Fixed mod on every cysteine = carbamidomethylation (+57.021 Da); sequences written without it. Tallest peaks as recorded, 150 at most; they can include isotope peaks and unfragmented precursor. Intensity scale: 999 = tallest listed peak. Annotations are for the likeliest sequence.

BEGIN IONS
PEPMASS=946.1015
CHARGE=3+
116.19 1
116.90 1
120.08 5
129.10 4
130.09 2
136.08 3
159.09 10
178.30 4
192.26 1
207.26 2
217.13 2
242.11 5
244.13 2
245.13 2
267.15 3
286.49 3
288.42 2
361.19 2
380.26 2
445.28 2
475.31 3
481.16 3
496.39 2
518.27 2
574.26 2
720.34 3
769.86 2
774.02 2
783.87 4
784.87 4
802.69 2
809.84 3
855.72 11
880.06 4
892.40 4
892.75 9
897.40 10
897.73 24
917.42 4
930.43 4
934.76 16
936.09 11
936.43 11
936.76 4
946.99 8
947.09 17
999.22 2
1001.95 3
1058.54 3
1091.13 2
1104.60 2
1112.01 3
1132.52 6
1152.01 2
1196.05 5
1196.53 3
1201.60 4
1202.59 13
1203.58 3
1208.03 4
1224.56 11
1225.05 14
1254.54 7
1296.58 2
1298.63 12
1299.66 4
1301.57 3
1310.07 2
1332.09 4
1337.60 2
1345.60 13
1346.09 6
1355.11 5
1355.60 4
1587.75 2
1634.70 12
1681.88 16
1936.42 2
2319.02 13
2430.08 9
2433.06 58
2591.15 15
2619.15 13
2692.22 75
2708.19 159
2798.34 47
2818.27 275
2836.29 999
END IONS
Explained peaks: -
Assignment: no confident match
Neutral mass: 2835.283 Da

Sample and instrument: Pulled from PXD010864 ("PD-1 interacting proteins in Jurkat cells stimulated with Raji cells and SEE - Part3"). The analysed material came from Homo sapiens. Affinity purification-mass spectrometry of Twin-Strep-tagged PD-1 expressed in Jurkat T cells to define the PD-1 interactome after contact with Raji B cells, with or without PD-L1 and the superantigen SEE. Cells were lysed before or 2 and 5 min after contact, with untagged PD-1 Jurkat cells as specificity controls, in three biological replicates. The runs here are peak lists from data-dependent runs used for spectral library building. The peptides come from proteins digested with trypsin. Instrument used: Orbitrap Fusion Lumos. Charge deconvolution was applied to those fragments whose charge was readable.